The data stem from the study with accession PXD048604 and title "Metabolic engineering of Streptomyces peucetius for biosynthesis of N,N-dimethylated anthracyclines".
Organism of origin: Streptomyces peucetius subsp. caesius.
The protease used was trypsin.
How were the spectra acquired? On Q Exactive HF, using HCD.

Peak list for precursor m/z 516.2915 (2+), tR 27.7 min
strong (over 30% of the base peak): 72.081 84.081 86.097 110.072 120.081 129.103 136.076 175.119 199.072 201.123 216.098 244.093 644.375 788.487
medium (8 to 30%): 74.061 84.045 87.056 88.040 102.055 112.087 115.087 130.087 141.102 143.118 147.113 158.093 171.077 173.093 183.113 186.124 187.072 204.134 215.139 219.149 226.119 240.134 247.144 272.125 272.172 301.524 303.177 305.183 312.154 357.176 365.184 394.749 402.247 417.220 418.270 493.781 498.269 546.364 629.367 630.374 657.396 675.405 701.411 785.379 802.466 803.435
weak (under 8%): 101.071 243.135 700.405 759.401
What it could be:
1. [+57.0215]-GELEKLTGK 65%
2. GE[+57.0215]LEKLTGK 10%
Positional isomers that this scan does not fully resolve.
Assignments, taking the likeliest candidate: 74.061: immonium T; 84.045: immonium E-H2O; 84.081: immonium K-NH3; 86.097: immonium L/I; 87.056: a1; 102.055: immonium E; 129.103: y1-H2O; 130.087: y1-NH3; 147.113: y1; 186.124: y2-H2O; 201.123: y4-NH3 2+; 204.134: y2; 216.098: a2; 244.093: b2; 305.183: y3; 357.176: b3; 394.749: y7 2+; 418.270: y4; 546.364: y5; 657.396: y6-H2O; 675.405: y6; 788.487: y7